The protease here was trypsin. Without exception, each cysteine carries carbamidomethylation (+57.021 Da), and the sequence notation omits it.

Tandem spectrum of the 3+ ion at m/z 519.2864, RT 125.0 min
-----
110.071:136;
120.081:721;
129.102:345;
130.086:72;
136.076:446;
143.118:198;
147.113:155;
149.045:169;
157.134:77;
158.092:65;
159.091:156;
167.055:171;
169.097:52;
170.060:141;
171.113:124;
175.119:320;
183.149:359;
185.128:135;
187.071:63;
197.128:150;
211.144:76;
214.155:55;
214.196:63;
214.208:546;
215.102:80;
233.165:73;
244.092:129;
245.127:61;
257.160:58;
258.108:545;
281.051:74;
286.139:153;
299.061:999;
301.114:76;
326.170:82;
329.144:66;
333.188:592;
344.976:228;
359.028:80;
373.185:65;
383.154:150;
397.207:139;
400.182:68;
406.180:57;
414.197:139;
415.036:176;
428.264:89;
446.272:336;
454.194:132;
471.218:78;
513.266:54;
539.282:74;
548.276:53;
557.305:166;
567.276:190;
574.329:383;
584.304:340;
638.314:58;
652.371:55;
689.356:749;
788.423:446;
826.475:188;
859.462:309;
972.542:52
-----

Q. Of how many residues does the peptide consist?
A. Its length is 15 residues.

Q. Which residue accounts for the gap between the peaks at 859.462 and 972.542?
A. The interval measures 113.080 and matches leucine or isoleucine (L/I), residue mass 113.084.

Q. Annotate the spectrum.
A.
157.134 → a2
158.092 → y1-NH3
175.119 → y1
185.128 → b2
286.139 → int(DVA)
301.114 → int(AND)
329.144 → int(NDV)
333.188 → y3
400.182 → int(ANDV)
414.197 → b4
428.264 → y4-H2O
446.272 → y4
513.266 → b5
557.305 → y5-NH3
567.276 → b6-NH3
574.329 → y5
584.304 → b6
689.356 → y6
788.423 → y7
859.462 → y8
972.542 → y9

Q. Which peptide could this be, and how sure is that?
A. IANDVAIAVDQLGTR [99%]

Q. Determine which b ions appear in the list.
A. b2, b4, b5 and b6.

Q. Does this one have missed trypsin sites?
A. There are none.

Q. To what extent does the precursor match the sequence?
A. The error is +0.5 ppm, given a calculated m/z of 519.2861.

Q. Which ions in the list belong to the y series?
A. y1, y3, y4, y5, y6, y7, y8 and y9.